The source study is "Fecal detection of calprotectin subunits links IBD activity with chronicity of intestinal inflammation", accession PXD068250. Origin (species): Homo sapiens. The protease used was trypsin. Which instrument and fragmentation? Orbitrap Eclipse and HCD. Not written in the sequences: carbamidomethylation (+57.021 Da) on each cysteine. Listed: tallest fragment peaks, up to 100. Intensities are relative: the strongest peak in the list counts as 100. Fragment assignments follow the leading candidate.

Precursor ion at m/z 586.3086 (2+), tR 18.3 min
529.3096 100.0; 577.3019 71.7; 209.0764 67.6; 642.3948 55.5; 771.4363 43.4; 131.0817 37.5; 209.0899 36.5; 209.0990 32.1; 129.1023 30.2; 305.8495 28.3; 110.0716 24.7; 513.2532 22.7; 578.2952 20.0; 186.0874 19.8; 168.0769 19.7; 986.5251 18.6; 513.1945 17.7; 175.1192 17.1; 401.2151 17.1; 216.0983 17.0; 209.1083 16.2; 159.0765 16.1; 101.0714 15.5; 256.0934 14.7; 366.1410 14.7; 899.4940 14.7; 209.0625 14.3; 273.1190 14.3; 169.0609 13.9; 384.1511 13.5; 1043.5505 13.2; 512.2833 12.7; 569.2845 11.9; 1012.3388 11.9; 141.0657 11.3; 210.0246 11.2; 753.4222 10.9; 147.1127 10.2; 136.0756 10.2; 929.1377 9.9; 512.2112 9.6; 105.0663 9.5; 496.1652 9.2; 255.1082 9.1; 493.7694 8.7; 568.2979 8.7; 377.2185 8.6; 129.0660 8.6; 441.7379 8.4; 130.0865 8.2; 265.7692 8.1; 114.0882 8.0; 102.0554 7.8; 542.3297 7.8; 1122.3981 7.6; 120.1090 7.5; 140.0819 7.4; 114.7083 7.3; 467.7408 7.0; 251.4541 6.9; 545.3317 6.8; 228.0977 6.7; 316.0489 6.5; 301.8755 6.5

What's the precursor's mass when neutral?
1170.603 Da, calculated as (m/z − 1.00728) × 2.

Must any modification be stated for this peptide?
No, none to report.

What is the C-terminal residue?
K (lysine).

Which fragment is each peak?
147.1127 y1+, 529.3096 y4+, 642.3948 y5+, 771.4363 y6+, 899.4940 y7+, 986.5251 y8+, 493.7694 y8++, 1043.5505 y9+, 186.0874 b2+, 273.1190 b3+, 513.2532 b9++, 129.1023 y1-H2O+, 130.0865 y1-NH3+, 512.2833 y4-NH3+, 753.4222 y6-H2O+, 377.2185 y6-H2O++, 441.7379 y7-NH3++, 168.0769 b2-H2O+, 169.0609 b2-NH3+, 255.1082 b3-H2O+, 256.0934 b3-NH3+, 384.1511 b4-NH3+, 512.2112 b5-H2O+, 513.1945 b5-NH3+, 101.0714 a1+, 577.3019 parent-H2O++, 216.0983 internal SQ, 102.0554 Imm-E

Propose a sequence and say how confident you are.
QGSQELPREK
Confidence: very strong
Alternative assignments: -

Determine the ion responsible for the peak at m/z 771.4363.
m/z 771.4363 is labelled y6+, which refers to the last 6 residues (ELPREK), charge 1+.

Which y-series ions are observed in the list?
y1, y4, y5, y6, y7, y8 and y9.

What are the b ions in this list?
b2, b3 and b9.